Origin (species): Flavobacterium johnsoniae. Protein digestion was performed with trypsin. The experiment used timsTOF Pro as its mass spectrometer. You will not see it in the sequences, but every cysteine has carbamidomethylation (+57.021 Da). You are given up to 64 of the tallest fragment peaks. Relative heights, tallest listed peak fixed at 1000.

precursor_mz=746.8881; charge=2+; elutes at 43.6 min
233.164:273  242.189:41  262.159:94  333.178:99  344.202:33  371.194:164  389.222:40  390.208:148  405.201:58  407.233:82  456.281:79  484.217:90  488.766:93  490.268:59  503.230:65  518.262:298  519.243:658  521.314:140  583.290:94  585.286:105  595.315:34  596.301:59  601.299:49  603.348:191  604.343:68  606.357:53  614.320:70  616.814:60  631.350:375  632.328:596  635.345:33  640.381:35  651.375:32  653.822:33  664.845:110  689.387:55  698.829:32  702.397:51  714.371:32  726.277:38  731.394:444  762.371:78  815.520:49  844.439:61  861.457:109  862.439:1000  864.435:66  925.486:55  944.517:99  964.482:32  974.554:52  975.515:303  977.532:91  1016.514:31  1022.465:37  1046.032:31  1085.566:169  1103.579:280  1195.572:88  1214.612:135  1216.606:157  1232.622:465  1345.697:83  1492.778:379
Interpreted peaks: a2 (233.164); y3 (333.178); int IMV (344.202); int IEQ (371.194); b3 (390.208); a4 (490.268); b4 (518.262); y5 (519.243); a5 (603.348); b5-NH3 (614.320); y11++ (616.814); b5 (631.350); y6 (632.328); y12-NH3++ (664.845); y7-NH3 (714.371); y7 (731.394); b7-NH3 (844.439); b7 (861.457); y8 (862.439); y9 (975.515); y10-H2O (1085.566); y10 (1103.579); y11-H2O (1214.612); y11 (1232.622); y12 (1345.697); parent (1492.778)
Proposed peptide: FIEQIMVIGEGEK - confident, 99%
Mods: none; Formula: C67H109N15O21S; Calculated mass: 1491.7643 Da; Error: -1.8 ppm; Explained intensity: 73%; Measured neutral mass: 1491.762 Da